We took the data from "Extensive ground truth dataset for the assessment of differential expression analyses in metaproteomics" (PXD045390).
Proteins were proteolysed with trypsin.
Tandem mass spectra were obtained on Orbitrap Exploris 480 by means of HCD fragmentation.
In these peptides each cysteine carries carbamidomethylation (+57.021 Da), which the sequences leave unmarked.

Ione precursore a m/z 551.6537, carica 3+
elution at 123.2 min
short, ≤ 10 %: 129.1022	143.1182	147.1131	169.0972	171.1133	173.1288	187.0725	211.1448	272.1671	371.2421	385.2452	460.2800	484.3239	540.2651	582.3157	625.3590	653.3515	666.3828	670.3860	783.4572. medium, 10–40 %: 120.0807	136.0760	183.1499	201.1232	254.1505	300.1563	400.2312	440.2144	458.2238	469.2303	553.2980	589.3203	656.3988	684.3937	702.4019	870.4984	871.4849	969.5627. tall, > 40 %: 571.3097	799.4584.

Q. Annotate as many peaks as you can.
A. 147.1131 [y1], 460.2800 [y4], 589.3203 [y5], 702.4019 [y6], 799.4584 [y7], 400.2312 [y7++], 870.4984 [y8], 969.5627 [y9], 201.1232 [b2], 385.2452 [b4], 571.3097 [b6], 684.3937 [b7], 783.4572 [b8], 129.1022 [y1-H2O], 254.1505 [b3-H2O], 553.2980 [b6-H2O], 666.3828 [b7-H2O], 173.1288 [a2], 656.3988 [a7], 143.1182 [LG-CO internal], 169.0972 [AP internal], 171.1133 [LG internal], 183.1499 [PL-CO internal], 187.0725 [GE internal], 211.1448 [PL internal], 300.1563 [LGE internal], 469.2303 [PLEE internal], 582.3157 [PLEEI internal], 653.3515 [PLEEIA internal]

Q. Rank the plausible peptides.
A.
1. ISALGELVAPLEEIAK 99%